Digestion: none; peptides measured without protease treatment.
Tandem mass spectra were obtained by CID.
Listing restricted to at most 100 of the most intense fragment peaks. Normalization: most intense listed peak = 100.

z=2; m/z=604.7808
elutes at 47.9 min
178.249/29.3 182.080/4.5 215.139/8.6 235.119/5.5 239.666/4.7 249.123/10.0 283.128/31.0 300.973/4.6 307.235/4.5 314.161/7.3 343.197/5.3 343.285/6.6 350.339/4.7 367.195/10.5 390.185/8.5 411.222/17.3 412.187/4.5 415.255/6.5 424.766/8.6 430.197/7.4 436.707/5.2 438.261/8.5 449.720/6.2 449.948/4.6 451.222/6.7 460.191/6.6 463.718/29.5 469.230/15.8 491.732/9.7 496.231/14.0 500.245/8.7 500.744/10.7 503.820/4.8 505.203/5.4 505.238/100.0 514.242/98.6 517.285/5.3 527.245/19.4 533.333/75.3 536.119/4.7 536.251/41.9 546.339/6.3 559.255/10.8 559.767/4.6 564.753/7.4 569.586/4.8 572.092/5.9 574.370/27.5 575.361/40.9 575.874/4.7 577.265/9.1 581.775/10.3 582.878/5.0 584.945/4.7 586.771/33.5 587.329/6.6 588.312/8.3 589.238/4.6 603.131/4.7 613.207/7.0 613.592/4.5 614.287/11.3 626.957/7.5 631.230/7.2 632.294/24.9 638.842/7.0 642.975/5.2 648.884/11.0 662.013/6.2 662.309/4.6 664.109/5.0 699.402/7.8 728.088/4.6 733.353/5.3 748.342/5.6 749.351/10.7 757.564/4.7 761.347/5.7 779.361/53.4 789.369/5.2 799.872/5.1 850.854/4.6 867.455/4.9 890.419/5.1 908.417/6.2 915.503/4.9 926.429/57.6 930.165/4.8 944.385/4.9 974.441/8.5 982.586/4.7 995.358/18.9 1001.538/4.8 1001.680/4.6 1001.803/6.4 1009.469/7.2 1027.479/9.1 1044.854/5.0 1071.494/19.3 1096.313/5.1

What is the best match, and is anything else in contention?
HPPHYFFTY (prob. 0.99)

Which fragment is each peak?
y1 182.080; b2 235.119; internal-FT 249.123; y2 283.128; b3-H2O 314.161; b6(2+) 390.185; y3-H2O 412.187; y3 430.197; b4-H2O 451.222; b7(2+) 463.718; b4 469.230; b8-H2O(2+) 505.238; b8(2+) 514.242; y8-H2O(2+) 527.245; y8(2+) 536.251; y4-H2O 559.255; y4 577.265; b5-H2O 614.287; b5 632.294; b6-H2O 761.347; b6 779.361; internal-PPHYFF 789.369; b7-H2O 908.417; b7 926.429; y7 974.441; b8-H2O 1009.469; b8 1027.479; y8 1071.494

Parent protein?
F-box only protein 3 (FBXO3, Q9UK99), residues 300 to 308.

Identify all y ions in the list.
y1, y2, y3, y4, y7 and y8.

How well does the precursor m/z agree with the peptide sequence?
theoretical_mz=604.7798; error=+1.6 ppm.

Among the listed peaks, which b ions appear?
b2, b4, b5, b6, b7 and b8.